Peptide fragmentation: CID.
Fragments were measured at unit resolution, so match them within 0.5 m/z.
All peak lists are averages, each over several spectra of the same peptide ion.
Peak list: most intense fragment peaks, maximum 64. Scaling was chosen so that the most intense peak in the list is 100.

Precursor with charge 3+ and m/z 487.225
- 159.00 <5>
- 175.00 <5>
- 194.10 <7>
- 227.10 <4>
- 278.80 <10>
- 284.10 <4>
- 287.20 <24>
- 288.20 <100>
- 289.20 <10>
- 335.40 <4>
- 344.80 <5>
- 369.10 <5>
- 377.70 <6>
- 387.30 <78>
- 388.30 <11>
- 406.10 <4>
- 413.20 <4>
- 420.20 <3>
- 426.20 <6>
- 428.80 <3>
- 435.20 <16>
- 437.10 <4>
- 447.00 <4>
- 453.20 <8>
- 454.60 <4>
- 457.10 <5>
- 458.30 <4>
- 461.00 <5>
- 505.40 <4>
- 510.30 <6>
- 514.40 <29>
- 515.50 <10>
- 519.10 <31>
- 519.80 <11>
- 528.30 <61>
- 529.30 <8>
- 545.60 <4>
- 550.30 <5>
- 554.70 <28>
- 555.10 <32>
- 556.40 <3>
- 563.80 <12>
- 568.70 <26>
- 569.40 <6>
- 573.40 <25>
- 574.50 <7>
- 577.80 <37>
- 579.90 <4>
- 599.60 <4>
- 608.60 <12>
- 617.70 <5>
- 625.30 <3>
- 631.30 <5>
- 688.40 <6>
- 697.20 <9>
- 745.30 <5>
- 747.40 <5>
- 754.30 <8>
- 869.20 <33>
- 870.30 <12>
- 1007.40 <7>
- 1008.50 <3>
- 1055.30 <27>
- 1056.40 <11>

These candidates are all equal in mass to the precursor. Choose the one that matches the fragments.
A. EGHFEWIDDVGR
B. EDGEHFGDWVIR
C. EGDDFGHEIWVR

B, i.e. EDGEHFGDWVIR.

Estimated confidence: 99%
Peaks accounted for: 159.00 Imm-W, 175.00 y1+, 227.10 b2-H2O+, 284.10 b3-H2O+, 287.20 y4++, 288.20 y2+, 344.80 y5++, 387.30 y3+, 388.30 y3+ iso1, 413.20 b4-H2O+, 435.20 b8-H2O++, 447.00 y7++, 528.30 b9-H2O++, 550.30 b5-H2O+, 556.40 y4-NH3+, 573.40 y4+, 574.50 y4+ iso1, 577.80 b10-H2O++, 579.90 y9++, 608.60 y10++, 688.40 y5+, 697.20 b6-H2O+, 745.30 y6+, 754.30 b7-H2O+